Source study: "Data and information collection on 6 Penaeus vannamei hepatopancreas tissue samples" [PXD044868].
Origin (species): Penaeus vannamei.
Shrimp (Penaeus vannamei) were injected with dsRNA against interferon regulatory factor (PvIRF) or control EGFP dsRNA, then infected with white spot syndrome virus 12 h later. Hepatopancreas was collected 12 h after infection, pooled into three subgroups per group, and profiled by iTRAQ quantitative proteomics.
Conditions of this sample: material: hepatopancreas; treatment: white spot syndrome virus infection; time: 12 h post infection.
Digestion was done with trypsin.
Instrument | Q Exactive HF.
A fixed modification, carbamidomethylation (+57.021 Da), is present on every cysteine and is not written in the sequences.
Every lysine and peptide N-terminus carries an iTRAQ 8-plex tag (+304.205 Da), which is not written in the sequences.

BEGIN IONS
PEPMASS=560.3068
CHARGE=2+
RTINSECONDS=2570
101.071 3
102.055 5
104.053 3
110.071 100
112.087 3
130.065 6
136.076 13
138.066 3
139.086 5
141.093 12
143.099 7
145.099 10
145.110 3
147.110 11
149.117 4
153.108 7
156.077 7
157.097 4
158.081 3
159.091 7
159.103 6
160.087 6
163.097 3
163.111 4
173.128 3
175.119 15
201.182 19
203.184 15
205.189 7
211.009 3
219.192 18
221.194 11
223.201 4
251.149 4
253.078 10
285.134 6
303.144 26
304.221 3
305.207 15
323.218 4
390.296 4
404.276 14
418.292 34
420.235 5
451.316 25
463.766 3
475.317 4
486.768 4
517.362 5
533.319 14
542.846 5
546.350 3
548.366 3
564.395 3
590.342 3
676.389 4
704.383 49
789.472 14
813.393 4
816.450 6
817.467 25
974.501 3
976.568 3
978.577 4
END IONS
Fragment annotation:
y2 +HF	303.14
b1 +L	418.29
b2 +D	533.32
b3 +G	590.34
b4 +N	704.38
b5 +L	817.47
y2-H2O	285.13
a1	390.30
a4	676.39
a5	789.47
internal LH	251.15
imm H	110.07
Matches:
1. LDGNLHF: fairly high, 90%
Formula: C44[13C]7H78N13[15N]O14; Precursor mass error: -3.3 ppm; Intensity explained: 44%; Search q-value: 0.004; Protein match: C-type lectin-1 (E9LXE6); Precursor neutral mass: 1118.599 Da; Specificity: one end was not made by the enzyme; Stretches of unproven order: H6-F7